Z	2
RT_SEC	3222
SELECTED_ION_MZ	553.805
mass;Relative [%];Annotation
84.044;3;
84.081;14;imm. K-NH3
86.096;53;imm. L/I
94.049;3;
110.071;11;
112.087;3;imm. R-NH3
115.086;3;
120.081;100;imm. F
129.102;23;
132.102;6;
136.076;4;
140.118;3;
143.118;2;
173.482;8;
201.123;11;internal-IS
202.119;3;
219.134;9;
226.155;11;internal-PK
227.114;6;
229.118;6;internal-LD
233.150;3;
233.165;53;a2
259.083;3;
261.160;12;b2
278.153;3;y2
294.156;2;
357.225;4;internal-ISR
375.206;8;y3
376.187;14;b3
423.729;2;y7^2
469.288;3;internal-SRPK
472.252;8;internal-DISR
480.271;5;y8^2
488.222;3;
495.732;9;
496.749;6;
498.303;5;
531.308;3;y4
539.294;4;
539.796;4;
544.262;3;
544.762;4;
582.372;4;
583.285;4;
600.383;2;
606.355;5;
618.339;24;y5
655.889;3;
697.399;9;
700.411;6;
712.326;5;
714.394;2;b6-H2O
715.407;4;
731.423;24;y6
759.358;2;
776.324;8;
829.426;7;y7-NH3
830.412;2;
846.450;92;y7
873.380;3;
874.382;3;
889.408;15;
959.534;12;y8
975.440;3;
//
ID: FLDISRPKM (prob. 99%)
Bond coverage: 7 of 8; From protein: DNA damage-binding protein 1 (DDB1, Q16531); Location: 1097-1105; Order taken from the database: K8-M9

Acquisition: Sample source (organism): Homo sapiens. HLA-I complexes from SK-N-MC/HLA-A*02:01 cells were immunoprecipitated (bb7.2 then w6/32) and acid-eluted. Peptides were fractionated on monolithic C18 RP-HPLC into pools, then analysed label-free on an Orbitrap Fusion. There was no protease digestion in this experiment. Measured on Orbitrap Fusion (HCD).